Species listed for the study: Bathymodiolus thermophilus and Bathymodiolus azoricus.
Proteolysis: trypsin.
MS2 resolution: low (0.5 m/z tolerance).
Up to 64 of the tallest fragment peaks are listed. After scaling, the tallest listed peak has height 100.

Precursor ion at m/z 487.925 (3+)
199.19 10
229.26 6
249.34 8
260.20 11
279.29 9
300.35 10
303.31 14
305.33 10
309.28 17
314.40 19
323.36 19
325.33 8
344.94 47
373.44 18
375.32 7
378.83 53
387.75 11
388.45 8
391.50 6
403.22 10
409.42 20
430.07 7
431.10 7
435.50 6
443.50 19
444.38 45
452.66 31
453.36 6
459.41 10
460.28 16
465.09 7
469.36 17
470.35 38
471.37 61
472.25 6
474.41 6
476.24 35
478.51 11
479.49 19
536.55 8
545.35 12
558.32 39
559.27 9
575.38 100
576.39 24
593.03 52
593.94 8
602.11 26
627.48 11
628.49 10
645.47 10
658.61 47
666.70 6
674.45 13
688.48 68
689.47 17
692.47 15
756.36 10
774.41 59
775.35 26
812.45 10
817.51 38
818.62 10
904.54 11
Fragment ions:
260.20 → y2 or b2
314.40 → b6-H2O++
323.36 → b6++
344.94 → y6++
373.44 → y3
378.83 → b7-H2O++
387.75 → b7++
409.42 → y7++
435.50 → b8-H2O++
444.38 → b8++
452.66 → y8++
469.36 → b4-H2O
471.37 → y4-NH3
472.25 → y4-NH3 M+1
545.35 → y10++ or b10++
558.32 → b5
559.27 → b5 M+1
575.38 → y5
576.39 → y5 M+1
593.03 → b11-H2O++ or y11-H2O++
602.11 → y11++ or b11++
645.47 → b6
658.61 → b12++
688.48 → y6
689.47 → y6 M+1
756.36 → b7-H2O
774.41 → b7
775.35 → b7 M+1
817.51 → y7
818.62 → y7 M+1
904.54 → y8
Assignment: MQLNASEISDLIK, near certain
PTMs: none
Formula: C62H108N16O22S
Calculated monoisotopic mass: 1460.7545 Da
Explained intensity: 70%
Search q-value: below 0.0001
Order not shown by the fragments: M1-A5, S9-D10